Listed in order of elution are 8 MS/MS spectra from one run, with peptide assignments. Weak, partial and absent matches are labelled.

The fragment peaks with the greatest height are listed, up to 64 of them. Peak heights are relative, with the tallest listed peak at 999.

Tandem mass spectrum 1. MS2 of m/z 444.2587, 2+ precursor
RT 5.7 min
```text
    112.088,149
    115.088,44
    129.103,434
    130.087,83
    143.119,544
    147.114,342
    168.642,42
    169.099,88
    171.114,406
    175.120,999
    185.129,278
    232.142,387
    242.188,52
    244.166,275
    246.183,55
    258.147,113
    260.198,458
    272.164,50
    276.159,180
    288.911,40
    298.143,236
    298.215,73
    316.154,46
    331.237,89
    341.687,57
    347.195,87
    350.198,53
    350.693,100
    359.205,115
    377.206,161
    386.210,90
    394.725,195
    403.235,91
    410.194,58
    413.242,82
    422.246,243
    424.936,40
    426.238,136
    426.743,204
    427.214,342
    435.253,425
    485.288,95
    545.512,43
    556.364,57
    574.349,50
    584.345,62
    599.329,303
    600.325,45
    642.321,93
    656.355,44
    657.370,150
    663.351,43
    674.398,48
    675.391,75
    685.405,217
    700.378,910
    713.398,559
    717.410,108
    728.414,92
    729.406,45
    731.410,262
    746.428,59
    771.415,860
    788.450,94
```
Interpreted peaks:
  112.088 R-NH3 immonium
  143.119 a2
  171.114 b2
  175.120 y1
  244.166 a3
  272.164 b3
  350.198 y6-H2O++
  350.693 y6-NH3++
  359.205 y6++
  386.210 y3-NH3
  394.725 y7++
  403.235 y3
  435.253 precursor-H2O++
  485.288 b5
  556.364 a6
  584.345 b6
  599.329 y5-NH3
  685.405 a7
  700.378 y6-NH3
  713.398 b7
  717.410 y6
  771.415 y7-NH3
  788.450 y7
Possible identities:
- VATGRVER (98%)

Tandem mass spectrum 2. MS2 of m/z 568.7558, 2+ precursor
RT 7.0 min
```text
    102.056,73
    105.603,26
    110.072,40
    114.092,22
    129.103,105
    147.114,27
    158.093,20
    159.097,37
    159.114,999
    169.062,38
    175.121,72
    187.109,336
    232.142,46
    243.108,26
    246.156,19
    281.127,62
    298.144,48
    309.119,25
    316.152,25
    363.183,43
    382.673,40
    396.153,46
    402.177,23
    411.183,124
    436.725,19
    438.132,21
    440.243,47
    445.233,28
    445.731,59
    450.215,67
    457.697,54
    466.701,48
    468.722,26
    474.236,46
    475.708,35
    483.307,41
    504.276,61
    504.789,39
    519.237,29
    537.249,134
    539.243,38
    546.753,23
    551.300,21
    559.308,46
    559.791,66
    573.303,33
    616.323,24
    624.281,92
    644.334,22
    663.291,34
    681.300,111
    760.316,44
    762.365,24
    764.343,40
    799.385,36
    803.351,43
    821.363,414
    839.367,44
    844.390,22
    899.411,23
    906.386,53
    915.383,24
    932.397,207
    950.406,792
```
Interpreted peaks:
  102.056 E immonium
  158.093 y1-NH3
  159.114 a2
  175.121 y1
  187.109 b2
  232.142 y2
  298.144 b3-H2O
  316.152 b3
  363.183 y3
  382.673 y8++
  402.177 y9-H2O++
  411.183 y9++
  450.215 y4
  466.701 y10-H2O++
  475.708 y10++
  519.237 y5-H2O
  537.249 y5
  624.281 y6
  663.291 y7-H2O
  681.300 y7
  764.343 y8
  803.351 y9-H2O
  821.363 y9
  932.397 y10-H2O
  950.406 y10
Possible identities:
- SVEGT[-18.0106]GSSSMGR (90%)

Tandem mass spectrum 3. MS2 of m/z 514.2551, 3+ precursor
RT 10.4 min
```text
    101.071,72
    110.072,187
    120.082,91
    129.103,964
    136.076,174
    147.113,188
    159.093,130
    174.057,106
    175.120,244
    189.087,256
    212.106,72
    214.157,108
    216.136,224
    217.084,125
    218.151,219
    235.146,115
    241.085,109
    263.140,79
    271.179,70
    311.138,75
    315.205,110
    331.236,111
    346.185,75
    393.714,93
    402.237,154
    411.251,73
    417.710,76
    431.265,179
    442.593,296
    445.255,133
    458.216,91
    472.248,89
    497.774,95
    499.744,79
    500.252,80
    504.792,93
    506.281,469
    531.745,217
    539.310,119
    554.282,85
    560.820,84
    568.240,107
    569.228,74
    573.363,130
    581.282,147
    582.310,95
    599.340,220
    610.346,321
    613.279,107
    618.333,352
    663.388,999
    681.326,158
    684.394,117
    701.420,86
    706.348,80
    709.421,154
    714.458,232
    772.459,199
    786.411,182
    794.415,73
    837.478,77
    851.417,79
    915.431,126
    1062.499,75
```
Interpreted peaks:
  110.072 H immonium
  120.082 F immonium
  136.076 Y immonium
  175.120 y1
  216.136 b2
  315.205 b3
  346.185 y3
  445.255 y4
  458.216 y8++
  499.744 y9-CH4SO++
  531.745 y9++
  581.282 y10-CH4SO++
  582.310 y5
  613.279 y10++
  851.417 y8-CH4SO
Possible identities:
- SKVYFADM[+15.9949]HVNGR picked at isotope +1 (98%)

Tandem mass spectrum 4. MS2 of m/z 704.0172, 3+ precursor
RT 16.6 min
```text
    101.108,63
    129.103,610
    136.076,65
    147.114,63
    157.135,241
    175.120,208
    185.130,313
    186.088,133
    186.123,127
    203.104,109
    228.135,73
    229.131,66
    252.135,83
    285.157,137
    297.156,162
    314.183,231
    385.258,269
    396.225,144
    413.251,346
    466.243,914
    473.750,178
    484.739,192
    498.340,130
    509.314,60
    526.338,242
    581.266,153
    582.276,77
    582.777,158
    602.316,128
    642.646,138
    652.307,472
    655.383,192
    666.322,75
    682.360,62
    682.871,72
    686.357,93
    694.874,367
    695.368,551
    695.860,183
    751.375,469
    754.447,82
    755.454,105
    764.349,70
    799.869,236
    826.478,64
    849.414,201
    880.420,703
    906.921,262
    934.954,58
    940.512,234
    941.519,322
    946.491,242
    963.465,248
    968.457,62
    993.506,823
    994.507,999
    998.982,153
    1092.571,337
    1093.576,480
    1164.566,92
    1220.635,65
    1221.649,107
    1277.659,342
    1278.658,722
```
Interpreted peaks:
  101.108 K immonium
  129.103 y1-H2O
  147.114 y1
  157.135 a2
  185.130 b2
  473.750 y10++
  582.777 b11++
  642.646 y19+++
  666.322 y20+++
  764.349 y15++
  799.869 y16++
  849.414 y17++
  906.921 y18++
  940.512 b9
  946.491 y10
  963.465 y19++
  998.982 y20++
  1164.566 b11
Possible identities:
- LALDVADNKSDPGEATTAATK with a sodium ion in place of a proton (+21.982 Da); the site is not settled (40%)
- none of these (60%)

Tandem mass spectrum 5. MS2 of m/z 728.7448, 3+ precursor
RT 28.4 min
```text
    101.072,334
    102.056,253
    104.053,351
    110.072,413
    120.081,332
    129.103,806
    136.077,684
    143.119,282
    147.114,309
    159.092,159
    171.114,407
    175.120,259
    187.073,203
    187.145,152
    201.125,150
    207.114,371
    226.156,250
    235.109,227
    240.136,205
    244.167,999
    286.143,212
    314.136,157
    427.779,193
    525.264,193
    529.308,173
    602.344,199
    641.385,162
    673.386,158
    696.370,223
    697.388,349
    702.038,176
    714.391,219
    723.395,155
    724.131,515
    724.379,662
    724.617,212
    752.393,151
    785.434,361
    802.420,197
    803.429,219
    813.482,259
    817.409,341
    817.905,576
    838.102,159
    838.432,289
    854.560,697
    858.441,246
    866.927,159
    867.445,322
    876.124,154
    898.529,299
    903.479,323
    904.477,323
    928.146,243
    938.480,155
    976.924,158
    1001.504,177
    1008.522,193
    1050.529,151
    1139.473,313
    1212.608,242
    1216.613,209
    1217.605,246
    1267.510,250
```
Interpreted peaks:
  102.056 E immonium
  120.081 F immonium
  129.103 y1-H2O
  147.114 y1
  427.779 y7++
  602.344 b6
  673.386 b7
  802.420 b8
  803.429 b8 iso1
  854.560 y7
  903.479 b9
  904.477 b9 iso1
  1216.613 b12
Possible identities:
- RAGGFIAETPTDIPVILREK picked at isotope +1 (80%)
- none of these (20%)

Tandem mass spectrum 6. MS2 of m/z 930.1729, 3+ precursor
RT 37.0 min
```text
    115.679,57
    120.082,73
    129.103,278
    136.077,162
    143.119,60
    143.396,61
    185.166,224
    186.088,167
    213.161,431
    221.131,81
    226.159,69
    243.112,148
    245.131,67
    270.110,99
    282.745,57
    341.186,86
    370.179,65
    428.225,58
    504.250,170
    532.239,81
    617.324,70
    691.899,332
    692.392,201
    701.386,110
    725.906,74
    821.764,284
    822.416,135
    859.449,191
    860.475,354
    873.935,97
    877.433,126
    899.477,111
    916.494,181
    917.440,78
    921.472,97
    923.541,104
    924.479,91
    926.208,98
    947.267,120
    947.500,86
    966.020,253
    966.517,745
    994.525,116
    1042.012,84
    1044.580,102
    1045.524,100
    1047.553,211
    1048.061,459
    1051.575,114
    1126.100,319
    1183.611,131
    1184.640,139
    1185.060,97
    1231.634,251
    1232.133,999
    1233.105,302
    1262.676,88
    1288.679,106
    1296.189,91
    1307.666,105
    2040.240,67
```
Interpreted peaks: nothing assigned
Possible identities: unassigned

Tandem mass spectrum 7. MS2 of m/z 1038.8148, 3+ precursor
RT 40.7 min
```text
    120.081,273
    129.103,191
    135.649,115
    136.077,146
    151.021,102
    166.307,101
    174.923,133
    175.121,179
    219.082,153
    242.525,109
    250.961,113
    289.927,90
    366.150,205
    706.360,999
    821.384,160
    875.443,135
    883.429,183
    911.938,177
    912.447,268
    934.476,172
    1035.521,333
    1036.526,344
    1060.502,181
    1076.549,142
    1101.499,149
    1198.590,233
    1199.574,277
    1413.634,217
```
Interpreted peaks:
  120.081 F immonium
  136.077 Y immonium
  175.121 y1
  219.082 b2
  366.150 b3
  706.360 y6
  821.384 y7
  883.429 y16++
  911.938 y17++
  912.447 y17++ iso1
  934.476 y8
  1035.521 y9
  1036.526 y9 iso1
  1198.590 y10
Possible identities:
- SMFLEGSN[+0.9840]VYYGPGPTNTYTLDPFTGER (45%)
- SMFLEGSNVYYGPGPTNTYTLDPFTGER picked at isotope +1 (40%)
- none of these (15%)
The 1 Da shift has two readings: isotope or deamidation.

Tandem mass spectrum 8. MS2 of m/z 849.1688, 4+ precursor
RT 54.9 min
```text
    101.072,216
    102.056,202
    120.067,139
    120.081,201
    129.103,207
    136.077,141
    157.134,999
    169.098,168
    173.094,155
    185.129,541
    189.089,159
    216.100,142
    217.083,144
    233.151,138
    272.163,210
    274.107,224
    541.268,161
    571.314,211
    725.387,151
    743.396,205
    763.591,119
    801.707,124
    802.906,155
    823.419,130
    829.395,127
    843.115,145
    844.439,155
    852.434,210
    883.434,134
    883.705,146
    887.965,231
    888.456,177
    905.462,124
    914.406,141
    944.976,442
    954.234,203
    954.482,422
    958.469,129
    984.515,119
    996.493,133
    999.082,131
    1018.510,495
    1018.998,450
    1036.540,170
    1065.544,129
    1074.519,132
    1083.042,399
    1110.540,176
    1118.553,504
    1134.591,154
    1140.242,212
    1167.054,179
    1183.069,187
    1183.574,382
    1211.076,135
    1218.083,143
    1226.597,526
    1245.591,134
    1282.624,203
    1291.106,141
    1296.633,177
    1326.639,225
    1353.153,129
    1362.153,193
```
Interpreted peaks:
  101.072 Q immonium
  102.056 y1-H2O
  120.067 y1
  120.081 F immonium
  136.077 Y immonium
  157.134 a2
  173.094 int(TA)
  185.129 b2
  189.089 int(SE-CO)
  216.100 int(QS)
  217.083 int(SE)
  233.151 y2
  272.163 b3
  274.107 int(SEG)
  571.314 b6
  725.387 b8-H2O
  743.396 b8
  802.906 y14++
  852.434 y15++
  887.965 y16++
  944.976 y17++
  1018.510 y18++
  1074.519 y19-NH3++
  1083.042 y19++
  1118.553 y20++
  1183.069 y21++
  1183.574 y21++ iso1
  1218.083 y22-NH3++
  1226.597 y22++
  1291.106 b25-H2O++
  1353.153 y25-NH3++
Possible identities:
- ALSEGLTAAQSEAEFNAVLSDSIQKIYQASIT + a calcium ion in place of two protons (+37.947 Da) (site open) (40%)
- none of these (60%)

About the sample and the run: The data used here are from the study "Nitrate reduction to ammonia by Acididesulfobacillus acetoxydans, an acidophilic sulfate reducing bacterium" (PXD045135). Derived from Acididesulfobacillus acetoxydans. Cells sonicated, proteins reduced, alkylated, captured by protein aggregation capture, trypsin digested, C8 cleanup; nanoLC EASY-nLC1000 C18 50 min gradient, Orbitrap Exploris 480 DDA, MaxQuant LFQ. Sample conditions: strain: DSM 29876; material: cells; medium: anoxic basal medium with glycerol and yeast extract; time: mid-exponential phase; treatment: sulfate as electron acceptor (20 mM sulfate). enzyme=trypsin. Instrument: Orbitrap Exploris 480; fragmentation: HCD.